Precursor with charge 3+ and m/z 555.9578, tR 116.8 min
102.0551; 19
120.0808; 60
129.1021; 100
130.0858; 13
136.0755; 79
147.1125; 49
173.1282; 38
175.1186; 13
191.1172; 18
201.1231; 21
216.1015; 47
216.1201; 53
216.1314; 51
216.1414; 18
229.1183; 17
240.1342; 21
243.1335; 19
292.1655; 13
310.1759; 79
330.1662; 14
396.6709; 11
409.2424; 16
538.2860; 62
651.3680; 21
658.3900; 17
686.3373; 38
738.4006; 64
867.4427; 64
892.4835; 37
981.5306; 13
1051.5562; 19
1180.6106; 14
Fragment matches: y1-18 = 129.1021, immonium Y = 136.0755, y2 = 310.1759, y6 = 738.4006, y7 = 867.4427, y4 = 538.2860, y1 = 147.1125, b6 = 686.3373, y5 = 651.3680, a2 = 201.1231, y9 = 1051.5562, immonium E = 102.0551, int. LE = 243.1335, b2 = 229.1183, y3 = 409.2424, a3 = 330.1662, y10 = 1180.6106, y2-18 = 292.1655, y1-17 = 130.0858
Potential peptides:
1) IDEKEALESIEVYK (high)
Molecular formula: C74H120N16O27 | Explained intensity: 64% | Cleavages seen: 11 of 13

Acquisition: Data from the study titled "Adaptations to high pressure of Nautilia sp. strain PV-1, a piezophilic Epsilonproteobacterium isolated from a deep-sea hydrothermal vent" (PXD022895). Organism of origin: Nautilia sp. PV-1. The sample: strain: PV-1; material: cells; genome: NZ_CP026530. The proteins had been digested by trypsin. These spectra were measured on Q Exactive HF.